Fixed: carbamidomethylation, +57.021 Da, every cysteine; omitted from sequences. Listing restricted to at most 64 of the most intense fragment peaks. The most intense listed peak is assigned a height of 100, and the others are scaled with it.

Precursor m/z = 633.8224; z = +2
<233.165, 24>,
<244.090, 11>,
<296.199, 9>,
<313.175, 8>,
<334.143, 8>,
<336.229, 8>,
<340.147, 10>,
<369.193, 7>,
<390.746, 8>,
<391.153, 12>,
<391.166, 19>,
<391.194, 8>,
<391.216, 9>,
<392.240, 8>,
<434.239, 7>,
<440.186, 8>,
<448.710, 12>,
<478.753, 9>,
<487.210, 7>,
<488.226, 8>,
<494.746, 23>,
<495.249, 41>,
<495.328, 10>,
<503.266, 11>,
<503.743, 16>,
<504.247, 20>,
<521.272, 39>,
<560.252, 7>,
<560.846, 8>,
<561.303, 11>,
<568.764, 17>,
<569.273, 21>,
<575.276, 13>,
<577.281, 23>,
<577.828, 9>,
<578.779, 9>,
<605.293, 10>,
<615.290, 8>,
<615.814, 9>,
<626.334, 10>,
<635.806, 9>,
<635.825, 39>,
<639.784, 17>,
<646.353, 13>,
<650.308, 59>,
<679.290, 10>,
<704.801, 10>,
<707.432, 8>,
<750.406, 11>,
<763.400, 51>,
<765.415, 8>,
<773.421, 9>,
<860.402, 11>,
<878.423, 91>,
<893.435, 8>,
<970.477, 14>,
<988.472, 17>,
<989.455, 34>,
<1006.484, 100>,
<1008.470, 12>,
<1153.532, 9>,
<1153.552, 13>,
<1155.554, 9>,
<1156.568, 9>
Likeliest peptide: LFQDLESWTK
Estimated probability: 0.99
Chemical formula: C59H87N13O18
Explained intensity: 51%
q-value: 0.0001
Measured neutral mass: 1265.630 Da
Assignments: a2 (233.165); internal QD (244.090); y3 (434.239); y8-H2O^2 (494.746); y4-H2O (503.266); y8^2 (503.743); b4 (504.247); y4 (521.272); y9-NH3^2 (568.764); y9^2 (577.281); y5 (650.308); y6 (763.400); y7 (878.423); y8-H2O (988.472); y8-NH3 (989.455); y8 (1006.484); y9 (1153.552)

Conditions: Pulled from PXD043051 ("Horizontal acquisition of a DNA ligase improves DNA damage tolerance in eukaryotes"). Sample organism: Adineta vaga. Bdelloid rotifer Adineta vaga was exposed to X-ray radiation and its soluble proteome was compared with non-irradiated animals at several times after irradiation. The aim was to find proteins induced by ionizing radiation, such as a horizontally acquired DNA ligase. Conditions of this sample: material: whole animal soluble protein extract. Proteolysis was carried out with trypsin. For these measurements the instrument was timsTOF Pro.